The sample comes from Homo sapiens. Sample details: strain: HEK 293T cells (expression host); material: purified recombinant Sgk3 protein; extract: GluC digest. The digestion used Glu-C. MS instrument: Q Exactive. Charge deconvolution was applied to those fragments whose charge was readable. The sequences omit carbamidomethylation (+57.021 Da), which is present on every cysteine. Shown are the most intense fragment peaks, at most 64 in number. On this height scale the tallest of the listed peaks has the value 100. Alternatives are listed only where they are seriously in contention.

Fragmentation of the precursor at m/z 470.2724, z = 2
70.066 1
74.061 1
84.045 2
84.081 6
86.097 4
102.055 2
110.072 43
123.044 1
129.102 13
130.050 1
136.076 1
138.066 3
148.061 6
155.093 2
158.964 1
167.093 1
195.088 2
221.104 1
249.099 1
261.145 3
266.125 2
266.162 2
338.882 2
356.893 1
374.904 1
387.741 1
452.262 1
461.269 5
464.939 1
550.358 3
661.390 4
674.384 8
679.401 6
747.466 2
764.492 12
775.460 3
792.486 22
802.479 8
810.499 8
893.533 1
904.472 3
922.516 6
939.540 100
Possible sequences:
- HKRKELE, probability 0.99
Modifications: none
Molecular formula: C40H70N14O12
Calculated mass: 938.5298 Da
Cleavages seen: 5 of 6
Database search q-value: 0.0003
Precursor neutral mass: 938.530 Da
Residues whose order the peaks leave open: R3-K4
Peak labels: 148.061 -> y1, 261.145 -> y2, 674.384 -> y5, 802.479 -> y6, 266.162 -> b2, 550.358 -> b4, 679.401 -> b5, 792.486 -> b6, 130.050 -> y1-H2O, 661.390 -> b5-H2O, 775.460 -> b6-NH3, 387.741 -> b6-H2O^2+, 764.492 -> a6, 461.269 -> precursor-H2O^2+, 939.540 -> precursor, 84.045 -> immonium E-H2O, 84.081 -> immonium K-NH3, 86.097 -> immonium L/I, 102.055 -> immonium E, 110.072 -> immonium H